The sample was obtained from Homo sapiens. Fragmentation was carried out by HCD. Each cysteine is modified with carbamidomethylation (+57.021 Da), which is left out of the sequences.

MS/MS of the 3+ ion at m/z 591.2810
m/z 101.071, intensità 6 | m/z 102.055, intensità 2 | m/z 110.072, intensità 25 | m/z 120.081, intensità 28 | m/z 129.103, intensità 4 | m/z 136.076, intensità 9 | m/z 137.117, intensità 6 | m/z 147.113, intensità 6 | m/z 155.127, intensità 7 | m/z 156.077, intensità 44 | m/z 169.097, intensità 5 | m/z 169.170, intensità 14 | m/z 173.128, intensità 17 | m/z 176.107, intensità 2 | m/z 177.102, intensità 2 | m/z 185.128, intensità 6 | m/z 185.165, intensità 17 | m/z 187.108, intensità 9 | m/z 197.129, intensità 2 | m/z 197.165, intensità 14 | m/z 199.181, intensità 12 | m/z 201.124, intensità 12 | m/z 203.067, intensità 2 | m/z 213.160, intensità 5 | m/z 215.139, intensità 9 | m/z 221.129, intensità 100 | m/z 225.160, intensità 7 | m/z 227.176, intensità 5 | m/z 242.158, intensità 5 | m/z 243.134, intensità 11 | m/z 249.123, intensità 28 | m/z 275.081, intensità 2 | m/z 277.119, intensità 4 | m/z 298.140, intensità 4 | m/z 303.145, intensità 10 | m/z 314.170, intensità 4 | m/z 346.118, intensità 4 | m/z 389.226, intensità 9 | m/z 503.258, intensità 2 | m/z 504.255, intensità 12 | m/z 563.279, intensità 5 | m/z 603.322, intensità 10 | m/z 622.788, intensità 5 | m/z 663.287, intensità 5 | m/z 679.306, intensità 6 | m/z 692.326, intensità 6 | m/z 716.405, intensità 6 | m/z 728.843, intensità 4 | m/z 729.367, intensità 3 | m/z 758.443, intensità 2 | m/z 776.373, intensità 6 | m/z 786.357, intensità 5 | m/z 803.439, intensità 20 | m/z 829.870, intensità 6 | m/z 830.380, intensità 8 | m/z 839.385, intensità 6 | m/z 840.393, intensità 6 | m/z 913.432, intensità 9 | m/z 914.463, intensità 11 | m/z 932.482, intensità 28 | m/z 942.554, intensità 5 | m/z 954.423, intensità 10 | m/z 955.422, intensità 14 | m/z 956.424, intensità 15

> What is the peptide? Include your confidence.
#1 ISDVNCAVHLCSLFH 0.99

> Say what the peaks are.
m/z 110.072: imm. H
m/z 120.081: imm. F
m/z 156.077: y1
m/z 173.128: a2
m/z 201.124: b2
m/z 298.140: b3-H2O
m/z 303.145: y2
m/z 346.118: internal-NCA
m/z 503.258: y4
m/z 663.287: y5
m/z 679.306: y11^2
m/z 728.843: y12^2
m/z 776.373: y6
m/z 786.357: y13^2
m/z 829.870: y14^2
m/z 913.432: y7

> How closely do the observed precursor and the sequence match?
Using the theoretical m/z of 591.2800, one obtains an error of +1.7 ppm.

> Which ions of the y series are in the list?
y1, y2, y4, y5, y6, y7, y11, y12, y13 and y14.

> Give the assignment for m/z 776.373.
m/z 776.373 is assigned as y6, that is, the last 6 residues (LCSLFH), charge 1+.